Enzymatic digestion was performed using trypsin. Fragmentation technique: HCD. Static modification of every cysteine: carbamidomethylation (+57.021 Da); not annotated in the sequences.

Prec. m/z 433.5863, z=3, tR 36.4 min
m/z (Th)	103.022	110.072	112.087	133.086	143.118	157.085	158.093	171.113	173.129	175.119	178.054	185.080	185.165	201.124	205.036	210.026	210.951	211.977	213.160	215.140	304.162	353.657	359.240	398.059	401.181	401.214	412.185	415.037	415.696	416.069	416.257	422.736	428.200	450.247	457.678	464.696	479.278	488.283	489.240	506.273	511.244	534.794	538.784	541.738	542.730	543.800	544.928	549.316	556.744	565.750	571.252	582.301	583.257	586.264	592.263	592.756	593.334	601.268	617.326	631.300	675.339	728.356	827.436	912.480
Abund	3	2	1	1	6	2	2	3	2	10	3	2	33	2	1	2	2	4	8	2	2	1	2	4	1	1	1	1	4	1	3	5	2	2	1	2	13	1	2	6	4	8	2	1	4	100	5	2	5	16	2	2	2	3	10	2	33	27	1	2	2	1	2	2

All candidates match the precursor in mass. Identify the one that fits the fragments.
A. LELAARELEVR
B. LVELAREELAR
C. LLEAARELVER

Answer B: LVELAREELAR.

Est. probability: 99%
Fragment ions:
| m/z | ion |
|---|---|
| 543.800 | y(9)^2 |
| 593.334 | y(10)^2 |
| 185.165 | a(2) |
| 479.278 | y(8)^2 |
| 175.119 | y(1) |
| 534.794 | y(9)-18^2 |
| 213.160 | b(2) |
| 422.736 | y(7)^2 |
| 158.093 | y(1)-17 |
| 359.240 | y(3) |
| 827.436 | y(7)-17 |
| 617.326 | y(5) |
| 112.087 | Imm-R-17 |
| 488.283 | y(4) |